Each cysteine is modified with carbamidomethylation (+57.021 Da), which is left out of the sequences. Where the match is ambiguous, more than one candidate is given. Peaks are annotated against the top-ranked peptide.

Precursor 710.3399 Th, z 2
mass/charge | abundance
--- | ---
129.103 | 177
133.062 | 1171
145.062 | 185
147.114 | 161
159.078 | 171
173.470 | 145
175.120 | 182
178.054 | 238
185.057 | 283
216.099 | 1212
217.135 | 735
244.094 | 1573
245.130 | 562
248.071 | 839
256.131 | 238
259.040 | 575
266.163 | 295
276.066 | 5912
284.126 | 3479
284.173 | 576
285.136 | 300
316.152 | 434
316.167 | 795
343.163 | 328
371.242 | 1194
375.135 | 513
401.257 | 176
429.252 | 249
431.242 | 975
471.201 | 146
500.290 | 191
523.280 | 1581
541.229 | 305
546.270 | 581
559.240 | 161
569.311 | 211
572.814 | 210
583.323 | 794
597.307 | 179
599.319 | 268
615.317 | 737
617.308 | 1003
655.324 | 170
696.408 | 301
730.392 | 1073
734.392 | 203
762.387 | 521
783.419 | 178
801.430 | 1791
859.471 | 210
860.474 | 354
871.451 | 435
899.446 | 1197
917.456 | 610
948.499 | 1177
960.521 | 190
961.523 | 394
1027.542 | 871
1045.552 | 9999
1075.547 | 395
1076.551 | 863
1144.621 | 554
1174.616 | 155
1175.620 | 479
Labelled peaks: y1 = 147.114 | y2 = 284.173 | y3 = 431.242 | y4 = 546.270 | y5 = 617.308 | y6 = 730.392 | y7 = 801.430 | y8 = 948.499 | y9 = 1045.552 | y9^2 = 523.280 | y10 = 1144.621 | y10^2 = 572.814 | b2 = 276.066 | b3 = 375.135 | y1-H2O = 129.103 | y2-H2O = 266.163 | y7-H2O = 783.419 | y9-H2O = 1027.542 | a2 = 248.071 | int(PF-CO) = 217.135 | int(PF) = 245.130 | int(FH) = 285.136 | int(PFA) = 316.167 | int(PFAL) = 429.252 | int(ADFH) = 471.201 | int(PFALA) = 500.290 | int(PFALAD) = 615.317
Shortlist: {"DCVPFALADFHK": "secure"}
Molecular formula: C65H94N16O18S; Theoretical neutral mass: 1418.6653 Da; Precursor error: -0.0 ppm; Intensity explained: 62%; Backbone bonds with an ion: 10 of 11; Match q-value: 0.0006; Protein: 4Fe-4S ferredoxin (KsCSTR_40350, Q1Q7P0); Residues: 57-68; Protein's organism: Kuenenia stuttgartiensis; Observed mass: 1418.665 Da

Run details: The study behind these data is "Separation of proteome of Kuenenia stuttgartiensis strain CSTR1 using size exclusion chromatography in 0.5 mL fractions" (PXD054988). This sample is of Candidatus Kuenenia stuttgartensis origin. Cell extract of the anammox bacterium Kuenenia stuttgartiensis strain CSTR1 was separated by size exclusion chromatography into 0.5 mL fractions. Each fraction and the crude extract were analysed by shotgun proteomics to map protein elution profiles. Conditions of this sample: run type: fraction series; strain: CSTR1; material: cell extract; extract: size exclusion fraction F18 (0.5 mL); fraction: F18. Enzymatic digestion was performed using trypsin. Fragment spectra were generated by HCD and measured on Orbitrap Fusion.